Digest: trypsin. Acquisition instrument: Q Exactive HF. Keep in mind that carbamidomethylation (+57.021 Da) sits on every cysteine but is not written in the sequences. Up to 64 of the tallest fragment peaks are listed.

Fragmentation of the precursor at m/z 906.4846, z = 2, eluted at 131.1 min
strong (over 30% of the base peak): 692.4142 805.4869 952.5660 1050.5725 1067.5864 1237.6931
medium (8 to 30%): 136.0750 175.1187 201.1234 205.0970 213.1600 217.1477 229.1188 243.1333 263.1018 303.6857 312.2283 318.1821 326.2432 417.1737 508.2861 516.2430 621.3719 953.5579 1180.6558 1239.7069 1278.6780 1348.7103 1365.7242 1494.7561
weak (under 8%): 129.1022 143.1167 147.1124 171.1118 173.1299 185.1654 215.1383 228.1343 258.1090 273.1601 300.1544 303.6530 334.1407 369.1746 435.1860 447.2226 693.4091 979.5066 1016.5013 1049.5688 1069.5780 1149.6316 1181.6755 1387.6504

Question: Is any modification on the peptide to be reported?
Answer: Yes. What should be reported: deamidation on N8.

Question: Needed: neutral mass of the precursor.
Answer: The calculation (m/z − 1.00728) × 2 returns 1810.955 Da.

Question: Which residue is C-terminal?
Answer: R, that is, arginine.

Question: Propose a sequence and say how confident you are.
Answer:
1. FGLEQGLN[Deamidated]FIAISFVR (prob. 0.98)

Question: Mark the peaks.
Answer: 143.1167 is GL-CO internal, 171.1118 is GL internal, 173.1299 is IS-CO internal, 175.1187 is y1+, 201.1234 is IS internal, 205.0970 is b2+, 215.1383 is LE-CO internal, 229.1188 is LN[Deamidated] internal, 243.1333 is LE internal, 258.1090 is EQ internal, 263.1018 is N[Deamidated]F internal, 300.1544 is GLE internal, 318.1821 is b3+, 447.2226 is b4+, 508.2861 is y4+, 621.3719 is y5+, 692.4142 is y6+, 805.4869 is y7+, 952.5660 is y8+, 1049.5688 is y9-H2O+, 1050.5725 is y9-NH3+, 1067.5864 is y9+, 1237.6931 is y11+, 1348.7103 is y12-NH3+

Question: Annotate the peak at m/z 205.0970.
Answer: m/z: 205.0970 | Ion: b2+ | Description: the first 2 residues (FG), charge 1+